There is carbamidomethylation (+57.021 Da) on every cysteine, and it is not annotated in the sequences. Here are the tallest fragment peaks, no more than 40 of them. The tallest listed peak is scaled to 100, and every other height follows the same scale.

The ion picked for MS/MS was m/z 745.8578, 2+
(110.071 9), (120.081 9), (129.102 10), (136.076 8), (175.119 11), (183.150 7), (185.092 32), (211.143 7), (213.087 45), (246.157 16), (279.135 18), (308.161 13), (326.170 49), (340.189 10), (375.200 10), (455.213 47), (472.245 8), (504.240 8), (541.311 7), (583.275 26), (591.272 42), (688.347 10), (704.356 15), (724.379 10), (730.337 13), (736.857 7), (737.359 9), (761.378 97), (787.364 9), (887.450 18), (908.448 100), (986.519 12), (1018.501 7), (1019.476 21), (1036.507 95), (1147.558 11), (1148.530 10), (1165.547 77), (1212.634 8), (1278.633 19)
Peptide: DPLEQFGISEEAR
Est. probability: 0.99
Not ruled out: n/a
PTMs: none; Calculated mass: 1489.7049 Da; Precursor error: -2.6 ppm; From protein: Pleckstrin homology domain-containing family J member 1 (PLEKHJ1, Q9NW61); Protein positions: 129-141; Protein's organism: Homo sapiens; Precursor neutral mass: 1489.701 Da
Peaks accounted for: 175.119 y1, 246.157 y2, 375.200 y3, 504.240 y4, 591.272 y5, 704.356 y6, 761.378 y7, 908.448 y8, 1036.507 y9, 1165.547 y10, 1278.633 y11, 688.347 y12 2+, 213.087 b2, 326.170 b3, 455.213 b4, 583.275 b5, 730.337 b6, 787.364 b7, 1018.501 y9-H2O, 1019.476 y9-NH3, 1148.530 y10-NH3, 308.161 b3-H2O, 185.092 a2, 736.857 parent-H2O 2+, 183.150 internal-PL-CO, 211.143 internal-PL, 340.189 internal-PLE, 120.081 immonium F, 737.359 parent-H2O 2+ isotope

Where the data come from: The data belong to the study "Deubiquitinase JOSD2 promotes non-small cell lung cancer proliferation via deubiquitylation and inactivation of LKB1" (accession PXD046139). The sample under study is from Homo sapiens. 293FT/293T cells expressing JOSD2-HA or JOSD2-SBP (or vector); NP40/RIPA lysis; HA-bead or streptavidin pull-down; on-bead trypsin digestion; LC-MS/MS on a Q Exactive Plus. Sample conditions: material: cell lysate affinity pull-down. Proteolysis: trypsin. Instrument: Q Exactive Plus, HCD.